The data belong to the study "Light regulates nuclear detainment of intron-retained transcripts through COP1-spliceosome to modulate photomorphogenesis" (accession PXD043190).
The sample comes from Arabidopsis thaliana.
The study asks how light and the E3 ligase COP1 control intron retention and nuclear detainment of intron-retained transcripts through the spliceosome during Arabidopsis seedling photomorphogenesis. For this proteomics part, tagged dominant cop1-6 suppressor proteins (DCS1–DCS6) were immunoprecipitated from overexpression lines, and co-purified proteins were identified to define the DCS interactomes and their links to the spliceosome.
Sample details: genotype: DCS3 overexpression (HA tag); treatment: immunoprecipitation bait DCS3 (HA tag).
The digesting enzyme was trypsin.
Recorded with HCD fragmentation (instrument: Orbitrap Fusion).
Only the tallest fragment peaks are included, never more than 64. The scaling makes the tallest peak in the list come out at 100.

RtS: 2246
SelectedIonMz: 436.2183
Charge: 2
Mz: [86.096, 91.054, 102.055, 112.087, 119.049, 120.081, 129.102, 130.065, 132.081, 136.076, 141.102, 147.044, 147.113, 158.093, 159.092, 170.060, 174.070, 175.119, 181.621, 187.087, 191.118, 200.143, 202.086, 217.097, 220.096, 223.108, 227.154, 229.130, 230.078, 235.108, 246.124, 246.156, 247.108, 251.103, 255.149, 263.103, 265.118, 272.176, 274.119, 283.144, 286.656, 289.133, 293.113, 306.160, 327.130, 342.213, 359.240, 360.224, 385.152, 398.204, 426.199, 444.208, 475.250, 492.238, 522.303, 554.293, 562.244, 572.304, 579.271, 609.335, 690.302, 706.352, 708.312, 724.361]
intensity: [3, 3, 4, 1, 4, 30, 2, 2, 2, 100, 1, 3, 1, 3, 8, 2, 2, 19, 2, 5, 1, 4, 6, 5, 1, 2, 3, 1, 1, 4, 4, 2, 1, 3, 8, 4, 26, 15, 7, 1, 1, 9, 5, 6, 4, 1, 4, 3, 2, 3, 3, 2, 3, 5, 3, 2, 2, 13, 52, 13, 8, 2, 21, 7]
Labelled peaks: [(175.119, "y1 +R"), (246.156, "y2 +A"), (359.240, "y3 +I"), (522.303, "y4 +Y"), (609.335, "y5 +S"), (724.361, "y6 +D"), (263.103, "b2 +FD"), (158.093, "y1-NH3"), (229.130, "y2-NH3"), (342.213, "y3-NH3"), (706.352, "y6-H2O"), (235.108, "a2"), (223.108, "internal-SY-CO"), (251.103, "internal-SY"), (86.096, "imm. L/I"), (112.087, "imm. R-NH3"), (120.081, "imm. F"), (136.076, "imm. Y")]
Peptide call: FDSYIAR
Assignment confidence: 99%
Modified residues: none
Formula: C40H58N10O12
Calculated monoisotopic mass: 870.4236 Da
Error: -1.7 ppm
Explained intensity: 43%
Bond coverage: 6 of 6
Residues whose order the peaks leave open: none